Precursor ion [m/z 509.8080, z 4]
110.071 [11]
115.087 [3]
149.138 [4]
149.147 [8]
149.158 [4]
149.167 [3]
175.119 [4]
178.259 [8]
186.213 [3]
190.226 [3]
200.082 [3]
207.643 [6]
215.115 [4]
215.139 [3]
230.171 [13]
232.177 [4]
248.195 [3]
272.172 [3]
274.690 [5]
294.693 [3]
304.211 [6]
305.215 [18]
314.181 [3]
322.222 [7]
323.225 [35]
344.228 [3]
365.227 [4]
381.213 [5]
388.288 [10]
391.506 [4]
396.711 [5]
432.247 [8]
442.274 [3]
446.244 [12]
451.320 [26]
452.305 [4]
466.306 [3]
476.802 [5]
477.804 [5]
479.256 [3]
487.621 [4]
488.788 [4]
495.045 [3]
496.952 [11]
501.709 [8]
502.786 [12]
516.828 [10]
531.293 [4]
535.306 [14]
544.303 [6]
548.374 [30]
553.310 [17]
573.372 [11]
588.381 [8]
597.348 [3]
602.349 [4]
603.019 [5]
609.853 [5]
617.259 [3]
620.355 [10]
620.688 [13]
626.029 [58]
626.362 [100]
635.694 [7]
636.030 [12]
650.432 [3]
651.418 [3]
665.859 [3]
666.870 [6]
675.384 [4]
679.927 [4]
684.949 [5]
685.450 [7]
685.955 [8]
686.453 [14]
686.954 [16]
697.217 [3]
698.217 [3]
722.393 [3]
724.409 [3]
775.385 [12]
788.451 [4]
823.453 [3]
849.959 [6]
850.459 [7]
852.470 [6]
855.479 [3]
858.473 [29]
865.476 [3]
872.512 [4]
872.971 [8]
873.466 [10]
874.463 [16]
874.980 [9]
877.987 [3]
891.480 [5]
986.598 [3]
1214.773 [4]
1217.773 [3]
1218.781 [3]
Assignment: [TMTpro]-RGC[Carbamidomethyl]GGVITLNRPK[TMTpro], 99%
Mods: a TMTpro tag on the N-terminus, carbamidomethylation on C3 and a TMTpro tag on K13
Molecular formula: C75[13C]14H156N24[15N]4O23S
Precursor error: +2.9 ppm
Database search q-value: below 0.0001
Protein: 3-hydroxyisobutyryl-CoA hydrolase, mitochondrial (Hibch, Q8QZS1)
Location: 42-54
Interpreted peaks: {"y1": 451.320, "y2": 548.374, "y2++": 274.690, "y5++": 466.306, "y6++": 516.828, "y7++": 573.372, "y9++": 651.418, "y10++": 679.927, "y12++": 788.451, "b5++": 396.711, "b6": 891.480, "b6++": 446.244, "b7++": 502.786, "b8++": 553.310, "b9++": 609.853, "b10++": 666.870, "b11+++": 496.952, "y3-NH3++": 344.228, "b5-NH3": 775.385, "b6-H2O": 873.466, "b8-H2O++": 544.303, "tag ion": 305.215}

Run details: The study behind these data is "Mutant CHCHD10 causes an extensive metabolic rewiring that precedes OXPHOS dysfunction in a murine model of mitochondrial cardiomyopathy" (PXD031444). The biological material was derived from Mus musculus. Conditions of this sample: material: heart. Digestion was done with trypsin. Mass spectrometer: Orbitrap Fusion Lumos. Fragmentation method: HCD.